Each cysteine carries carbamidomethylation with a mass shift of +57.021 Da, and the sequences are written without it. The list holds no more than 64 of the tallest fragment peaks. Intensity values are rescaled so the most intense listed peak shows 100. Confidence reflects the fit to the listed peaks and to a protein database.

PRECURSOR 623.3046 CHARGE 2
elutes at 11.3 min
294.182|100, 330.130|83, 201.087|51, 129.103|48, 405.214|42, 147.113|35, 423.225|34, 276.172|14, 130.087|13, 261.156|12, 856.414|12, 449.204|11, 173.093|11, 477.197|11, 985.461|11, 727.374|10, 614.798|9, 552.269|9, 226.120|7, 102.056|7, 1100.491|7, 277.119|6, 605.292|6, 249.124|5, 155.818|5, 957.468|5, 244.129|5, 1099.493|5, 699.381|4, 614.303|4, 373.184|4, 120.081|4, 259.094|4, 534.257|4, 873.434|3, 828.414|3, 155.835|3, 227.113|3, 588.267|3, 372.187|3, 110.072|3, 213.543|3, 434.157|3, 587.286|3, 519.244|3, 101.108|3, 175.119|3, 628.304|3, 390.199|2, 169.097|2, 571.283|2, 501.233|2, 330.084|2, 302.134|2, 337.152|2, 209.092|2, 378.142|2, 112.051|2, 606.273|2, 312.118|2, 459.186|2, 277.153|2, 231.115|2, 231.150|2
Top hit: SREPTGVEENK, 99%
Modified residues: none | Calculated monoisotopic mass: 1244.5997 Da | From protein: E3 ubiquitin-protein ligase RBBP6 (RBBP6, Q7Z6E9) | Residues: 960-970 | Taxon: Homo sapiens
Fragment ions: 147.113 [y(1)]; 261.156 [y(2)]; 390.199 [y(3)]; 519.244 [y(4)]; 873.434 [y(8)]; 373.184 [b(3)]; 571.283 [b(5)]; 628.304 [b(6)]; 727.374 [b(7)]; 856.414 [b(8)]; 985.461 [b(9)]; 129.103 [y(1)-H2O]; 130.087 [y(1)-NH3]; 244.129 [y(2)-NH3]; 372.187 [y(3)-H2O]; 501.233 [y(4)-H2O]; 227.113 [b(2)-NH3]; 699.381 [a(7)]; 957.468 [a(9)]; 614.303 [prec-H2O²⁺]; 614.798 [prec-NH3²⁺]; 101.108 [immonium K]; 102.056 [immonium E]

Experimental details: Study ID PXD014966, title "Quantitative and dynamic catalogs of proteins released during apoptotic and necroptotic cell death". Material from Homo sapiens was analysed. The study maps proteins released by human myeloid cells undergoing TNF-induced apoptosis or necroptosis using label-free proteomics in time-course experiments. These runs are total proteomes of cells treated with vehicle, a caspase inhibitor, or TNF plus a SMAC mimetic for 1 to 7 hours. Sample details: treatment: vehicle (DMSO); time: 7 h; method: label-free. Cleaved with trypsin. Precursor fragmentation: HCD.